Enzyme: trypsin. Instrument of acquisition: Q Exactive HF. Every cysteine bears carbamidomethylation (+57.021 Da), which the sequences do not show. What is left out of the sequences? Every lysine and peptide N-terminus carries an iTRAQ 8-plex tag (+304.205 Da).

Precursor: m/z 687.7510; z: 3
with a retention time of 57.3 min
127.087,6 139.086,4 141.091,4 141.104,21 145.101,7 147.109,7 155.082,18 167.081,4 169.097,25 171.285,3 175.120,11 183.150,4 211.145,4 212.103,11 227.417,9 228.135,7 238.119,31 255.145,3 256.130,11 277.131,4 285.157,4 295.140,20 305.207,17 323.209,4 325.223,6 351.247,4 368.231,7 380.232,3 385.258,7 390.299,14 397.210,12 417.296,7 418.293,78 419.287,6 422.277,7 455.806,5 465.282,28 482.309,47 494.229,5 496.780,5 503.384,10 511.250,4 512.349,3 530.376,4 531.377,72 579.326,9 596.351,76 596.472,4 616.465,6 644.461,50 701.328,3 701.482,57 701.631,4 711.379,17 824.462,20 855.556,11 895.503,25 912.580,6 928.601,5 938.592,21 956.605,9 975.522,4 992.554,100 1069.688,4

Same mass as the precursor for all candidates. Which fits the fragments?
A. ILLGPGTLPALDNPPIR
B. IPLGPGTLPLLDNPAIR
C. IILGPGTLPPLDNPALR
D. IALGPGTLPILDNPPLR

Pick A, ILLGPGTLPALDNPPIR.

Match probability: 0.99
Annotation: 992.554 y9+; 418.293 b1+; 596.351 y5+; 531.377 b2+; 701.482 b4+; 644.461 b3+; 482.309 y4+; 238.119 internal PGT-H2O; 465.282 y4-NH3+; 895.503 y8+; 169.097 internal PA; 141.104 internal PA-CO; 938.592 b7-H2O+; 824.462 y7+; 155.082 internal GP; 711.379 y6+; 390.299 a1+; 397.210 internal PALD; 855.556 b6+; 175.120 y1+; 212.103 internal NP; 256.130 internal PGT; 503.384 a2+; 579.326 y5-NH3+; 956.605 b7+; 368.231 y3-NH3+; 385.258 y3+; 127.087 internal GP-CO; 616.465 a3+; 496.780 y9++; 1069.688 b8+; 183.150 internal LP-CO; 211.145 internal LP; 511.250 internal PALDN; 975.522 y9-NH3+